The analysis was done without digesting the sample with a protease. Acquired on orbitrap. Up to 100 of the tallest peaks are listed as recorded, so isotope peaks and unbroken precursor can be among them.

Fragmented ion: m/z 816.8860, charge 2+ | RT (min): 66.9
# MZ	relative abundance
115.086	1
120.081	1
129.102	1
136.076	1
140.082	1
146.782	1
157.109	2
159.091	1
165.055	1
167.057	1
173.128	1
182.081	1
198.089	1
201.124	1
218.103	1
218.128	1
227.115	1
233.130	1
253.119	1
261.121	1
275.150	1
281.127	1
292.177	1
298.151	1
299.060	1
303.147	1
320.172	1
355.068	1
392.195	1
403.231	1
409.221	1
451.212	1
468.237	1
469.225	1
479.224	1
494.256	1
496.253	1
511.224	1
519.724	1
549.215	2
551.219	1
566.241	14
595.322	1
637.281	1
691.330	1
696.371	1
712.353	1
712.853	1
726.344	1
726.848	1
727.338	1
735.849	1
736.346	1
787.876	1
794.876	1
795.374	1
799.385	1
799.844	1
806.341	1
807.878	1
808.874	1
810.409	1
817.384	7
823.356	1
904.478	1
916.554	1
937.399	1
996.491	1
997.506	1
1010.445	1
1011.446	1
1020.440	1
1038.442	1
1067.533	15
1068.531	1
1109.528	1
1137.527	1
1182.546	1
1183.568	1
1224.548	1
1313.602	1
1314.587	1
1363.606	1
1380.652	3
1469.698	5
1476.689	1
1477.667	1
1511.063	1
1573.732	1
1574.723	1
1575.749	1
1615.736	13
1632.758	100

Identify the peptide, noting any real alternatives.
RYMDAWNTVSRAY
Match confidence: 0.99

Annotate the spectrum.
182.081 (y1+ +Y), 253.119 (y2+ +A), 409.221 (y3+ +R), 496.253 (y4+ +S), 595.322 (y5+ +V), 696.371 (y6+ +T), 810.409 (y7+ +N), 996.491 (y8+ +W), 1067.533 (y9+ +A), 1182.546 (y10+ +D), 1313.602 (y11+ +M), 1476.689 (y12+ +Y), 320.172 (b2+ +RY), 451.212 (b3+ +M), 566.241 (b4+ +D), 637.281 (b5+ +A), 823.356 (b6+ +W), 937.399 (b7+ +N), 1038.442 (b8+ +T), 519.724 (b8++), 1137.527 (b9+ +V), 1224.548 (b10+ +S), 1380.652 (b11+ +R), 726.344 (b12++ +A), 392.195 (y3-NH3+), 479.224 (y4-NH3+), 303.147 (b2-NH3+), 549.215 (b4-NH3+), 806.341 (b6-NH3+), 1020.440 (b8-H2O+), 511.224 (b8-NH3++), 1363.606 (b11-NH3+), 292.177 (a2+), 1109.528 (a9+), 807.878 (precursor-H2O++), 1632.758 (precursor+), 136.076 (Imm-Y), 159.091 (Imm-W), 1068.531 (y9+ M+1)